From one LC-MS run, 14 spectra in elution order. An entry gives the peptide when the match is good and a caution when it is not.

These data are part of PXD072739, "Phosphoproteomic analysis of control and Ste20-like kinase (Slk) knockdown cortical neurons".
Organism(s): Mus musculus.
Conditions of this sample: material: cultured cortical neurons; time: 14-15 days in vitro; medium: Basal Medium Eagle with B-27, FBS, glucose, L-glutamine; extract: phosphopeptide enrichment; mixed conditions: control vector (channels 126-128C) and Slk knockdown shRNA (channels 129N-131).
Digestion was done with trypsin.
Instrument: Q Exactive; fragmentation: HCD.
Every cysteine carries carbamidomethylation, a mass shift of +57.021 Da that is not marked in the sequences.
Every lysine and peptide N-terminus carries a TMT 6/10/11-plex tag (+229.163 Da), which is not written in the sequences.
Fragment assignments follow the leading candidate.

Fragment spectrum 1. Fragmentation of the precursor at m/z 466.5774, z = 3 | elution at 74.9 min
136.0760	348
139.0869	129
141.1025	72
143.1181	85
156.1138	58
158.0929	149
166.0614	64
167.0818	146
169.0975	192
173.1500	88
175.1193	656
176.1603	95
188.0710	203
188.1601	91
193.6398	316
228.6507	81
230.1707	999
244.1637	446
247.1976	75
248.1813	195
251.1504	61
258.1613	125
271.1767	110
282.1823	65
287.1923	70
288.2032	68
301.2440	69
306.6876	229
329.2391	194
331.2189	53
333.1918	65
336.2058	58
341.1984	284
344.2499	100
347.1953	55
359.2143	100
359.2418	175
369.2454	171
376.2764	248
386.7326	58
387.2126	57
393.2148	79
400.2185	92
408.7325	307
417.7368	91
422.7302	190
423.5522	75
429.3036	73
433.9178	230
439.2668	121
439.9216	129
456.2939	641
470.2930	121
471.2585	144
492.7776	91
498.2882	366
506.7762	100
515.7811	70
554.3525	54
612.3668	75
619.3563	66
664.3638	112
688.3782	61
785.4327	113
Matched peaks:
- Y immonium, 136.0760
- internal-PA-28, 141.1025
- y1-17, 158.0929
- internal-PA, 169.0975
- y1, 175.1193
- b1^2, 193.6398
- y4^2, 228.6507
- whole tag, 230.1707
- b2^2, 258.1613
- y2-17, 271.1767
- internal-PAL, 282.1823
- y2, 288.2032
- b3^2, 306.6876
- b4-98^2, 341.1984
- y3, 359.2418
- b5-98^2, 422.7302
- parent-98^3, 433.9178
- y4-17, 439.2668
- y4, 456.2939
- b6-98^2, 471.2585
- b2-17, 498.2882
- b7-98^2, 506.7762
- b3, 612.3668
- y5, 619.3563
- y6-98, 688.3782
- y7-98, 785.4327
Ranked matches:
1) REPS[Phospho]YPALR, probability 99%
PTMs: phosphorylation on S4; Molecular formula: C56[13C]4H98N16[15N]O19P; Calculated mass: 1396.7067 Da; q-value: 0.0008; Observed mass: 1396.710 Da

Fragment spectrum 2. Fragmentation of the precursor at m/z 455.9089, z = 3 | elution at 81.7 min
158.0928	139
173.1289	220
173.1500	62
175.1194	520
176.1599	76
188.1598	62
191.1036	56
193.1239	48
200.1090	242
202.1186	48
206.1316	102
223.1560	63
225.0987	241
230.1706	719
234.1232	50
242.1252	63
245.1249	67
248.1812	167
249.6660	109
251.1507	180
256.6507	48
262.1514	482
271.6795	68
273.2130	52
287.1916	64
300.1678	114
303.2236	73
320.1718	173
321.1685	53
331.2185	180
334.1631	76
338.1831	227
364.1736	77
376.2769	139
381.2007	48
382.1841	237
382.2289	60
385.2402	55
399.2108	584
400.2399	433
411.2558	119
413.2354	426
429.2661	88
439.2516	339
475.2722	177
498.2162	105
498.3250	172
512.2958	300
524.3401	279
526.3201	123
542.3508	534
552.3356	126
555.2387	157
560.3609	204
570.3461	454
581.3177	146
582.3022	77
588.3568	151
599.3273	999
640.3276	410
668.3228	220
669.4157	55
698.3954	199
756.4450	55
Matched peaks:
- y1-17, 158.0928
- y1, 175.1194
- y3-18^2, 191.1036
- y3^2, 200.1090
- internal-LH-28, 223.1560
- internal-HS, 225.0987
- whole tag, 230.1706
- y2-17, 245.1249
- internal-LH, 251.1507
- y4^2, 256.6507
- y2, 262.1514
- y5^2, 300.1678
- a1, 303.2236
- internal-SLH-18, 320.1718
- b1, 331.2185
- internal-SLH, 338.1831
- y3-18, 381.2007
- y3-17, 382.1841
- y3, 399.2108
- b2-98, 400.2399
- b2, 498.2162
- y4, 512.2958
- b3, 555.2387
- b4-98, 570.3461
- y5-18, 581.3177
- y5-17, 582.3022
- y5, 599.3273
- a4, 640.3276
- b4, 668.3228
- b5-98, 669.4157
- y6, 698.3954
- b6-98, 756.4450
Ranked matches:
1) TS[Phospho]GLVSLHSR, probability 95%
PTMs: phosphorylation on S2; Molecular formula: C52[13C]4H98N16[15N]O20P; Calculated mass: 1364.7016 Da; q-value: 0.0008; Observed mass: 1364.705 Da

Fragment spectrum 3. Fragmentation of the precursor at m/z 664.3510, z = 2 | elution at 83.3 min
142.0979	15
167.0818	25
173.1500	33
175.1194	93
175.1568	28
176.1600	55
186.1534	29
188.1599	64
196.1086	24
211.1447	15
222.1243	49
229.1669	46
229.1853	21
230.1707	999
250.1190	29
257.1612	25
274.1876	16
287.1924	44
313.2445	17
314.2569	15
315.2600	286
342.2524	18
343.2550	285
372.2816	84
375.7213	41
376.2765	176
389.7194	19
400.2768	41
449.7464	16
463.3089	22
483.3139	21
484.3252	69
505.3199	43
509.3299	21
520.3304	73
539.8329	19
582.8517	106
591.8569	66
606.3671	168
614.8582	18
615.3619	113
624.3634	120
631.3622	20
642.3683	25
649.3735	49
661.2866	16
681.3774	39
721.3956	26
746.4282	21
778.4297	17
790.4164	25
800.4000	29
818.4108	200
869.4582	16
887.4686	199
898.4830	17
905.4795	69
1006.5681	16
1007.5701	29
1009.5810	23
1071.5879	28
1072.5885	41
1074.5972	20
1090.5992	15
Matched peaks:
- whole tag, 230.1707
- a1, 315.2600
- b1, 343.2550
- y1, 376.2765
- y2, 505.3199
- b3-98, 509.3299
- y3, 606.3671
- parent-98^2, 615.3619
- y4, 721.3956
- y5-98, 790.4164
- y6-98, 887.4686
Ranked matches:
1) LPS[Phospho]DTEK, probability 99%
PTMs: phosphorylation on S3; Molecular formula: C49[13C]8H97N10[15N]2O21P; Calculated mass: 1326.6838 Da; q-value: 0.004; Observed mass: 1326.687 Da

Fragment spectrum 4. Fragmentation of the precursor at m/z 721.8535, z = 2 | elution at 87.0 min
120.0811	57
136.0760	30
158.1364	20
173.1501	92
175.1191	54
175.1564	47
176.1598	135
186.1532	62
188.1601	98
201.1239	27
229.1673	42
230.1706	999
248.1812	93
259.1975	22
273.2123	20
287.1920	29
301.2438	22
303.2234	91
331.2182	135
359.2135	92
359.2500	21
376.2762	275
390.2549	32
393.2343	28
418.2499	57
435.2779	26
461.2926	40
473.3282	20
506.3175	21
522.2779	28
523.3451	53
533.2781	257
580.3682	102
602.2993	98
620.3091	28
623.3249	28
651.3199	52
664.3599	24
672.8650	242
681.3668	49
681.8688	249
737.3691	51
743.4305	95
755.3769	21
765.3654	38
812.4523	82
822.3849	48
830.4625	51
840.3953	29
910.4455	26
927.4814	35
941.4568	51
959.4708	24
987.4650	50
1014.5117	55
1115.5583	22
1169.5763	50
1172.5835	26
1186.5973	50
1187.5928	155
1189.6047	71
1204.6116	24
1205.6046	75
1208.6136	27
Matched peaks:
- F immonium, 120.0811
- Y immonium, 136.0760
- whole tag, 230.1706
- a1, 303.2234
- b1, 331.2182
- y1-17, 359.2500
- y1, 376.2762
- a2, 390.2549
- b2, 418.2499
- y2-17, 506.3175
- y2, 523.3451
- b3, 533.2781
- y3, 580.3682
- b4-98, 602.2993
- parent-98^2, 672.8650
- y4, 743.4305
- b5-98, 765.3654
- y5-98, 812.4523
- b6-98, 822.3849
- y6-98, 927.4814
- y7-98, 1014.5117
Ranked matches:
1) TSDS[Phospho]YGFK, probability 99%
PTMs: phosphorylation on S4; Molecular formula: C56[13C]8H98N11[15N]2O22P; Calculated mass: 1441.6896 Da; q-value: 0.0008; Observed mass: 1441.692 Da

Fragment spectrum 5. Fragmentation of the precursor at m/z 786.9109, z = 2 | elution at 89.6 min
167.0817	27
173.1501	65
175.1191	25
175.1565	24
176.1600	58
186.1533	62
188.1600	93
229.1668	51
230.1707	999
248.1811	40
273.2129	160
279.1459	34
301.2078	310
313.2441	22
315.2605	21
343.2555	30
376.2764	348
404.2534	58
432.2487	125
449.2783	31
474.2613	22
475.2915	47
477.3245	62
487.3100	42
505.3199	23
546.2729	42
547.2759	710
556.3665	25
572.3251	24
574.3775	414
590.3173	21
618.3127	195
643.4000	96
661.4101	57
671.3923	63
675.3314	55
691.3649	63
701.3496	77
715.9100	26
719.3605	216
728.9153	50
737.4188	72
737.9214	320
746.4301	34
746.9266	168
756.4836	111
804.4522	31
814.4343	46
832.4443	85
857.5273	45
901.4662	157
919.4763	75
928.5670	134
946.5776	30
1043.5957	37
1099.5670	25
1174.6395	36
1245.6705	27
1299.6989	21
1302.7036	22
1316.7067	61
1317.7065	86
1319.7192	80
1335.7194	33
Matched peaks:
- whole tag, 230.1707
- a1, 273.2129
- b1, 301.2078
- y1, 376.2764
- a2, 404.2534
- b2, 432.2487
- y2, 477.3245
- b3, 547.2759
- y3-18, 556.3665
- y3, 574.3775
- a4, 590.3173
- b4, 618.3127
- y4-98, 643.4000
- a5, 691.3649
- b5-18, 701.3496
- b5, 719.3605
- parent-98^2, 737.9214
- y5-98, 756.4836
- a6, 804.4522
- b6-18, 814.4343
- b6, 832.4443
- y6-98, 857.5273
- b7-98, 901.4662
- y7-98, 928.5670
- y8-98, 1043.5957
- b9-98, 1099.5670
- y9-98, 1174.6395
Ranked matches:
1) AMDATLS[Phospho]PTK, probability 99%
PTMs: phosphorylation on S7; Molecular formula: C59[13C]8H116N13[15N]2O23PS; Calculated mass: 1571.8036 Da; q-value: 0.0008; Observed mass: 1571.807 Da

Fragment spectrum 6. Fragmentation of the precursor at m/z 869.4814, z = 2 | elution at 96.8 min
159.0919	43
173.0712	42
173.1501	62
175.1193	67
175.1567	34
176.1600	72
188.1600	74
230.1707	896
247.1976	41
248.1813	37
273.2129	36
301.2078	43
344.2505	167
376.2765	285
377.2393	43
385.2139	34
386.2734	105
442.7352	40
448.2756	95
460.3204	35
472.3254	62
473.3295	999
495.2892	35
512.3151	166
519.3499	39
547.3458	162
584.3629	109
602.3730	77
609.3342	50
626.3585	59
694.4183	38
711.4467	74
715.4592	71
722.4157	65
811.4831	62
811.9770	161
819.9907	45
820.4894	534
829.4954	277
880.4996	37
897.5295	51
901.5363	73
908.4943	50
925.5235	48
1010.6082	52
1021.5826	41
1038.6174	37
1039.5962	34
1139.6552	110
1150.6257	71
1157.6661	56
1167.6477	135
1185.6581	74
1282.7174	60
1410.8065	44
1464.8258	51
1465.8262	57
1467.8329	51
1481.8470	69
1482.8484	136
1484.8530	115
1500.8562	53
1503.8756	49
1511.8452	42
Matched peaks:
- W immonium, 159.0919
- whole tag, 230.1707
- y1, 376.2765
- b1, 386.2734
- y2, 473.3295
- b3-98, 512.3151
- y3-18, 584.3629
- y3, 602.3730
- b4-98, 626.3585
- y4, 715.4592
- parent-98^2, 820.4894
- y5, 901.5363
- b6-98, 925.5235
- b8-98, 1167.6477
Ranked matches:
1) RGS[Phospho]NIWLEPK, probability 99%
PTMs: phosphorylation on S3; Molecular formula: C70[13C]8H127N18[15N]2O22P; Calculated mass: 1736.9381 Da; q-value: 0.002; Observed mass: 1736.948 Da

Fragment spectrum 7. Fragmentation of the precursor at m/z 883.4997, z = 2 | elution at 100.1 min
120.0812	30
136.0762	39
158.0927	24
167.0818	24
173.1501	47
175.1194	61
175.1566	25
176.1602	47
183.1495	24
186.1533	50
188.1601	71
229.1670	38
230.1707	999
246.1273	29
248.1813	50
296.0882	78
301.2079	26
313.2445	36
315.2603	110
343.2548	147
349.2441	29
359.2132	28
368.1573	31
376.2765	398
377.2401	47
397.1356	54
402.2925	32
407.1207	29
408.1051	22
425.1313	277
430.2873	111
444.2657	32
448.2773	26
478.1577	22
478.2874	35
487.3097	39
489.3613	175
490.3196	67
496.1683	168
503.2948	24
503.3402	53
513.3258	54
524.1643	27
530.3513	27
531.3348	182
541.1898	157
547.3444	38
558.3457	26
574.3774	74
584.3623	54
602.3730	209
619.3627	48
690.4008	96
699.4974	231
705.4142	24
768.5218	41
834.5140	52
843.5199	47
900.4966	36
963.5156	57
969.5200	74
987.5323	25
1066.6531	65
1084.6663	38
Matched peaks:
- whole tag, 230.1707
- a1, 315.2603
- b1, 343.2548
- y1, 376.2765
- a2, 402.2925
- b2, 430.2873
- y2, 489.3613
- a3, 503.3402
- b3-18, 513.3258
- b3, 531.3348
- a4, 574.3774
- b4-18, 584.3623
- b4, 602.3730
- y4, 699.4974
- y5-98, 768.5218
- parent-98^2, 834.5140
- b7, 900.4966
- y6-17, 963.5156
- b8-98, 969.5200
- y8-98, 1066.6531
Ranked matches:
1) LSTAPSNS[Phospho]PILK, probability 99%
PTMs: phosphorylation on S8; Molecular formula: C70[13C]8H135N16[15N]2O25P; Calculated mass: 1764.9792 Da; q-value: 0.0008; Observed mass: 1764.985 Da

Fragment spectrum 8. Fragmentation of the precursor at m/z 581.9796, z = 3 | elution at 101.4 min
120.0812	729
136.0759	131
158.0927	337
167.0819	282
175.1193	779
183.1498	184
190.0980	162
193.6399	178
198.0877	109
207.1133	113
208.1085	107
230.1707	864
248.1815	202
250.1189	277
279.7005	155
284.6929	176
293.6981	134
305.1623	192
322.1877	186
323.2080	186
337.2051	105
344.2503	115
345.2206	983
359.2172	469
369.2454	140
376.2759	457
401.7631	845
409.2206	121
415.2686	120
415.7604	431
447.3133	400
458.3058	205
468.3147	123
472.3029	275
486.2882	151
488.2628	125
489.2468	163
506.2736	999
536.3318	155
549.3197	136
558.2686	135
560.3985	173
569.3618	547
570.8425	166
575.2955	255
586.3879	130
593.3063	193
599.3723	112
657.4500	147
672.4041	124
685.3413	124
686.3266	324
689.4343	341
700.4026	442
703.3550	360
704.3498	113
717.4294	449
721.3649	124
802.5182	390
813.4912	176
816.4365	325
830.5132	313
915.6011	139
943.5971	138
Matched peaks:
- F immonium, 120.0812
- y1-17, 158.0927
- y1, 175.1193
- b1^2, 193.6399
- whole tag, 230.1707
- b3-18^2, 284.6929
- b3^2, 293.6981
- y2-17, 305.1623
- y2, 322.1877
- b4^2, 359.2172
- y3, 409.2206
- b5^2, 415.7604
- b2-17, 468.3147
- b6^2, 472.3029
- y4-18, 488.2628
- y4-17, 489.2468
- y4, 506.2736
- b7^2, 536.3318
- parent-98^3, 549.3197
- b3-17, 569.3618
- b8-98^2, 570.8425
- y5-98, 575.2955
- b3, 586.3879
- a4, 689.4343
- b4-17, 700.4026
- y6-98, 703.3550
- b4, 717.4294
- a5, 802.5182
- b5-17, 813.4912
- y7-98, 816.4365
- b5, 830.5132
- a6, 915.6011
- b6, 943.5971
Ranked matches:
1) RVTMILQS[Phospho]PSFR, probability 99%
PTMs: phosphorylation on S8; Molecular formula: C71[13C]4H128N20[15N]O22PS; Calculated mass: 1742.9106 Da; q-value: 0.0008; Observed mass: 1742.917 Da

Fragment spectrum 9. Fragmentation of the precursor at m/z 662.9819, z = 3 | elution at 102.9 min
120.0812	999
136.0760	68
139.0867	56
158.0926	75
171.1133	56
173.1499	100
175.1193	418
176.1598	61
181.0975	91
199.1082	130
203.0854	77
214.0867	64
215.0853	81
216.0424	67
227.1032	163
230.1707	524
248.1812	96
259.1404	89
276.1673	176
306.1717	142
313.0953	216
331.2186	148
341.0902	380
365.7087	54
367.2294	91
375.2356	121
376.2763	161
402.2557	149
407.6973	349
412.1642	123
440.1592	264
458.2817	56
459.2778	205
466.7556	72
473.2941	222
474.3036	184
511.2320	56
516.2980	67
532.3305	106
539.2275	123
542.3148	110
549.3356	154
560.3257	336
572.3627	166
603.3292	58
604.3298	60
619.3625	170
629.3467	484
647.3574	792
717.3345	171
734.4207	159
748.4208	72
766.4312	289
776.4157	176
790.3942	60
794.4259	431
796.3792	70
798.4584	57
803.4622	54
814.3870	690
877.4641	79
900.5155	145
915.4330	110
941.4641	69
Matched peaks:
- F immonium, 120.0812
- Y immonium, 136.0760
- y1-17, 158.0926
- internal-TP-28, 171.1133
- y1, 175.1193
- internal-TP-18, 181.0975
- internal-TP, 199.1082
- Y(ph) immonium, 216.0424
- whole tag, 230.1707
- y2-17, 259.1404
- y2, 276.1673
- internal-PY[Phospho]-28, 313.0953
- b1, 331.2186
- internal-PY[Phospho], 341.0902
- y3, 375.2356
- b2, 402.2557
- y6^2, 407.6973
- internal-PY[Phospho]V, 440.1592
- b3, 459.2778
- y4, 474.3036
- a4, 532.3305
- internal-PY[Phospho]VV, 539.2275
- b4-18, 542.3148
- b4, 560.3257
- a5, 619.3625
- b5-18, 629.3467
- b5, 647.3574
- y5, 717.3345
- a6, 766.4312
- b6-18, 776.4157
- b6, 794.4259
- y6-18, 796.3792
- y6, 814.3870
- b7-64, 877.4641
- y7, 915.4330
- b7, 941.4641
Ranked matches:
1) TAGTSFM[Oxidation]MTPY[Phospho]VVTR, probability 75%
2) TAGTSFMM[Oxidation]TPY[Phospho]VVTR, probability 20%
These differ only in where the modification sits.
Observed mass: 1985.924 Da

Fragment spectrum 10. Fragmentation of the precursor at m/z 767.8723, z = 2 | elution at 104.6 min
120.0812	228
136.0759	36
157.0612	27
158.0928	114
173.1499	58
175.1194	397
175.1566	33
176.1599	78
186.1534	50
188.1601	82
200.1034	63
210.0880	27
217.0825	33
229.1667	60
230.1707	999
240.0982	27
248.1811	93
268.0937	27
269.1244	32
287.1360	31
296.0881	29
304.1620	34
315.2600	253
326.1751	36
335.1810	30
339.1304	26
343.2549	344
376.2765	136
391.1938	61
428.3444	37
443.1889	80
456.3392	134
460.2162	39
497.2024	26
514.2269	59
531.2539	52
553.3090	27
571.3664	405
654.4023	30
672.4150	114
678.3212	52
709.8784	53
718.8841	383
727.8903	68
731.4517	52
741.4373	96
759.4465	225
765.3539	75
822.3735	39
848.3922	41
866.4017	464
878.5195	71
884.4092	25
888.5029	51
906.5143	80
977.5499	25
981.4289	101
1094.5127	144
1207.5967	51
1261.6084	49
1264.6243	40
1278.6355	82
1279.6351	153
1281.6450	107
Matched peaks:
- F immonium, 120.0812
- y1-17, 158.0928
- y1, 175.1194
- internal-DT, 217.0825
- whole tag, 230.1707
- y2-17, 287.1360
- y2, 304.1620
- a1, 315.2600
- b1, 343.2549
- y3, 391.1938
- a2, 428.3444
- b2, 456.3392
- y4-98, 460.2162
- y5-98, 531.2539
- b3, 571.3664
- b4-18, 654.4023
- b4, 672.4150
- y6-98, 678.3212
- parent-98^2, 718.8841
- a5, 731.4517
- b5-18, 741.4373
- b5, 759.4465
- y7-98, 765.3539
- y8-98, 866.4017
- a6, 878.5195
- b6-18, 888.5029
- b6, 906.5143
- b7, 977.5499
- y9-98, 981.4289
- y10-98, 1094.5127
Ranked matches:
1) LLDTSFAS[Phospho]SER, probability 95%
PTMs: phosphorylation on S8; Molecular formula: C60[13C]4H105N15[15N]O25P; Calculated mass: 1533.7279 Da; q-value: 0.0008; Observed mass: 1533.730 Da

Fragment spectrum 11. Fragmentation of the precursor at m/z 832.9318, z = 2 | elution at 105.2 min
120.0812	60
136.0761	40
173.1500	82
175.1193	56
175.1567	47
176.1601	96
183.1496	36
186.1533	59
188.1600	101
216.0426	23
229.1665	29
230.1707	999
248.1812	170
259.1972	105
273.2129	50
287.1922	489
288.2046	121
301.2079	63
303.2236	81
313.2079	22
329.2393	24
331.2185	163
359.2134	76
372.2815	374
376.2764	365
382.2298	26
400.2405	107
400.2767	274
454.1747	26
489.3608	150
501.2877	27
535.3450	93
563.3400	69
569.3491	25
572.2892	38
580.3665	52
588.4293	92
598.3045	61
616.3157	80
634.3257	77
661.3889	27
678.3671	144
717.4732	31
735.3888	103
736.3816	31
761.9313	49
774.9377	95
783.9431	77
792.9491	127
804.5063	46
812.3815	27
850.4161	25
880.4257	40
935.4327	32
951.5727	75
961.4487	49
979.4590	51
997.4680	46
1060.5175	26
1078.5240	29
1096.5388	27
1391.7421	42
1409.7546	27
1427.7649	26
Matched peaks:
- F immonium, 120.0812
- whole tag, 230.1707
- a1, 303.2236
- b1, 331.2185
- y1, 376.2764
- b2-98, 400.2405
- y2, 489.3608
- b3-98, 501.2877
- y3, 588.4293
- b4-98, 616.3157
- y4, 717.4732
- parent-98^2, 783.9431
- y5, 804.5063
- b6-98, 850.4161
- y6, 951.5727
- b7-98, 979.4590
- b8-98, 1078.5240
Ranked matches:
1) TS[Phospho]TDFSEVIK, probability 75%
2) TST[Phospho]DFSEVIK, probability 20%
These differ only in where the modification sits.
Observed mass: 1663.849 Da

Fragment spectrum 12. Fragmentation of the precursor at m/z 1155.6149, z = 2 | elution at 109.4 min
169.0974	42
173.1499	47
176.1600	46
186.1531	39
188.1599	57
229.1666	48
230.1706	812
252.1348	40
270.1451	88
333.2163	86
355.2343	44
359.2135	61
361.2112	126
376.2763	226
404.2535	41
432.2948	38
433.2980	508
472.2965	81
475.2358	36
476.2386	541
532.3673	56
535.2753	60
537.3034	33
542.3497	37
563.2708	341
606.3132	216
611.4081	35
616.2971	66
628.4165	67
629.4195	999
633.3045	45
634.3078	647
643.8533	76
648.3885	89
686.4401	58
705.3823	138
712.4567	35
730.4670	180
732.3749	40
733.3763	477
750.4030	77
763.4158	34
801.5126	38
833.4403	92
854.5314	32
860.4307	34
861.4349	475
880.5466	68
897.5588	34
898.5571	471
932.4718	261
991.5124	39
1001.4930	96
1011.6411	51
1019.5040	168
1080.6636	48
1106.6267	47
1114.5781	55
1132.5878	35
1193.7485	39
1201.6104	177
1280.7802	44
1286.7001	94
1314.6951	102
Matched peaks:
- internal-PA, 169.0974
- whole tag, 230.1706
- internal-PAT-18, 252.1348
- internal-PAT, 270.1451
- a1, 333.2163
- b1, 361.2112
- y1, 376.2763
- y2, 433.2980
- b2, 476.2386
- y3, 532.3673
- a3, 535.2753
- b3, 563.2708
- a4, 606.3132
- y4-18, 611.4081
- b4-18, 616.2971
- y4, 629.4195
- b4, 634.3078
- a5, 705.3823
- y5-18, 712.4567
- y5, 730.4670
- b5, 733.3763
- a6, 833.4403
- b6, 861.4349
- y7-18, 880.5466
- y7, 898.5571
- b7, 932.4718
- a8, 991.5124
- b8-18, 1001.4930
- y8, 1011.6411
- b8, 1019.5040
- y9-98, 1080.6636
- parent-98^2, 1106.6267
- b9-18, 1114.5781
- b9, 1132.5878
- y10-98, 1193.7485
- b10-98, 1201.6104
- y11-98, 1280.7802
- b11-98, 1314.6951
Ranked matches:
1) MDSAVQASLS[Phospho]LPATPVGK, probability 99%
PTMs: phosphorylation on S10; Molecular formula: C92[13C]8H171N22[15N]2O33PS; Calculated mass: 2309.2108 Da; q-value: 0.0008; Observed mass: 2309.215 Da

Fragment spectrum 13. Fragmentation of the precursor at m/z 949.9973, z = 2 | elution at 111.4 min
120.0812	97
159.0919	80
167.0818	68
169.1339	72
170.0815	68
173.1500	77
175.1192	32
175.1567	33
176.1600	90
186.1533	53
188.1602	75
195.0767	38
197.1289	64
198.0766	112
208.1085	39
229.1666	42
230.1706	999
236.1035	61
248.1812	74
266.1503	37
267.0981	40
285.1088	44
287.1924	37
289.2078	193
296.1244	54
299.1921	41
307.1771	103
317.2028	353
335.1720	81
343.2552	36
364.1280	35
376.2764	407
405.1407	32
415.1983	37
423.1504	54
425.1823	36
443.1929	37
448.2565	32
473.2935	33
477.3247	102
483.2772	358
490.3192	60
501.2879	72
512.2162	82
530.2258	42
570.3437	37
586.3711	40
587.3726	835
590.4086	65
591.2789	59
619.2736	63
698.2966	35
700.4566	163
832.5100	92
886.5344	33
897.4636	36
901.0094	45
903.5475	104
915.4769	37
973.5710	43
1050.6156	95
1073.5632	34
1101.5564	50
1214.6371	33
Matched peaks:
- F immonium, 120.0812
- W immonium, 159.0919
- whole tag, 230.1706
- a1, 289.2078
- b1, 317.2028
- y1, 376.2764
- a3, 473.2935
- b3-18, 483.2772
- y2, 490.3192
- b3, 501.2879
- y3-17, 570.3437
- y3, 587.3726
- y4, 700.4566
- y5, 886.5344
- parent-98^2, 901.0094
- b7-98, 915.4769
- y6, 973.5710
- b8-98, 1101.5564
- b9-98, 1214.6371
Ranked matches:
1) SPSPT[Phospho]FSWLPNK, probability 65%
2) SPS[Phospho]PTFSWLPNK, probability 30%
These differ only in where the modification sits.
Observed mass: 1897.980 Da

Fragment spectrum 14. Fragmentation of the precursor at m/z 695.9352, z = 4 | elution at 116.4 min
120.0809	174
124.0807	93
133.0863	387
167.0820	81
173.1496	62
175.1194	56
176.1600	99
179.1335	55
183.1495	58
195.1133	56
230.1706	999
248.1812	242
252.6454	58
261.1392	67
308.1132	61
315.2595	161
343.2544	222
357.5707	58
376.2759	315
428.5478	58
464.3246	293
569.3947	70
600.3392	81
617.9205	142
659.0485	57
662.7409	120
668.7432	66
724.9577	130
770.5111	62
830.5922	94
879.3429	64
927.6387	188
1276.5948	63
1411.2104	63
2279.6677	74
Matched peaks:
- whole tag, 230.1706
- a1, 315.2595
- b1, 343.2544
- y1, 376.2759
- y4^2, 464.3246
- y6^2, 569.3947
- b3, 600.3392
- y7^2, 617.9205
- b9-98^2, 724.9577
- y3, 830.5922
- y4, 927.6387
Ranked matches:
1) LPCLPVKLS[Phospho]PPLPPKK, probability 90%
PTMs: phosphorylation on S9; Molecular formula: C117[13C]16H227N24[15N]4O30PS; Calculated mass: 2779.6974 Da; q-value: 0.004; Observed mass: 2779.712 Da